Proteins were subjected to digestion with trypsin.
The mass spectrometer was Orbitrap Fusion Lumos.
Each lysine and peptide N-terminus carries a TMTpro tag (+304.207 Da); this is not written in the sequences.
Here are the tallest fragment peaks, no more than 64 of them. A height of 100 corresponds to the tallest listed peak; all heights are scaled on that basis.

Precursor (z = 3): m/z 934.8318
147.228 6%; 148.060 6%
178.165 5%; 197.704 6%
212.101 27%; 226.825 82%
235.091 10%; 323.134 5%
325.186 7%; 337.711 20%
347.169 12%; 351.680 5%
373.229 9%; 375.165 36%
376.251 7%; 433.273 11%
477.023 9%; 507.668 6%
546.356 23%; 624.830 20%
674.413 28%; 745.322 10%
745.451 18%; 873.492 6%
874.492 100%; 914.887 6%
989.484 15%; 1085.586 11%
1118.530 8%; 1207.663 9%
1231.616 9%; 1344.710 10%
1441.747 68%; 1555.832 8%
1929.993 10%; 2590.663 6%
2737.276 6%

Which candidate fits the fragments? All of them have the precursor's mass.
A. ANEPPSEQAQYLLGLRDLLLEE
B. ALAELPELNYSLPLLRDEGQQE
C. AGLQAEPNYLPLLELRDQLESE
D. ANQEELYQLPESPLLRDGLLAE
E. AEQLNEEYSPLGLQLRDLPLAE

Option C, AGLQAEPNYLPLLELRDQLESE.

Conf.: 99%
Identified fragments: 148.060 (y1), 235.091 (y2), 989.484 (y8), 1118.530 (y9), 1231.616 (y10), 1344.710 (y11), 1441.747 (y12), 376.251 (b1), 433.273 (b2), 546.356 (b3), 674.413 (b4), 745.451 (b5), 874.492 (b6), 1085.586 (b8), 212.101 (internal PN), 375.165 (internal PNY)